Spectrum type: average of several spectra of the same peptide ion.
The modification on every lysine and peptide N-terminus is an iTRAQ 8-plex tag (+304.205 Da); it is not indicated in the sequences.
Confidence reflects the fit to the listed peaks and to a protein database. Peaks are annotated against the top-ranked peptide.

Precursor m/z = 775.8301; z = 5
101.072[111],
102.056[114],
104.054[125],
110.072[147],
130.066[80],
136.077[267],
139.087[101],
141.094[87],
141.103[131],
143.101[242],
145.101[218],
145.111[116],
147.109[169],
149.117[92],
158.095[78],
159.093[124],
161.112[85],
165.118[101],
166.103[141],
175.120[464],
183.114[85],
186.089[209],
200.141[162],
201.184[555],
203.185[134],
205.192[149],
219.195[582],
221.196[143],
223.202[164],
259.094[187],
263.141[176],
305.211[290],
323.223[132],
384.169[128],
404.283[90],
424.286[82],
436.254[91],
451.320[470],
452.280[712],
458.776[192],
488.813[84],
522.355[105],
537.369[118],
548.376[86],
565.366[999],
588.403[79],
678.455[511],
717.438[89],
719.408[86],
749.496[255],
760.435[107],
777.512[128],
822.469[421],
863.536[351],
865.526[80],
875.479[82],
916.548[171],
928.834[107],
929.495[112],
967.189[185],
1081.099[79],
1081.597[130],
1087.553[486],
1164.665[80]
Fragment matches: 565.366: b2+; 452.280: b1+; 678.455: b3+; 1087.553: y9+; 175.120: y1+; 822.469: y16+++; 863.536: b5+; 305.211: intact tag; 749.496: b4+; 186.089: internal-AN; 259.094: internal-EE; 967.189: y20+++; 104.054: immonium M; 537.369: a2+; 102.056: immonium E; 760.435: y10++; 928.834: y19+++; 875.479: y12++; 424.286: a1+; 158.095: y1-NH3+
Leading candidate: FLLANLN[Deamidated]GFDPAKDMVKPEEMVVLDR
Estimated confidence: 90%
Other candidates: none close
Formula: C154[13C]21H284N41[15N]3O49S2
Explained intensity: 46%
Protein match: Isoleucine--tRNA ligase (ileS, P00956)
Position in protein: 661-686
Residues the ladder does not order: G8-D10, P11-D14, M15-V16, P18-D25

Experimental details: The sample material stems from Escherichia coli. Fragmentation = HCD.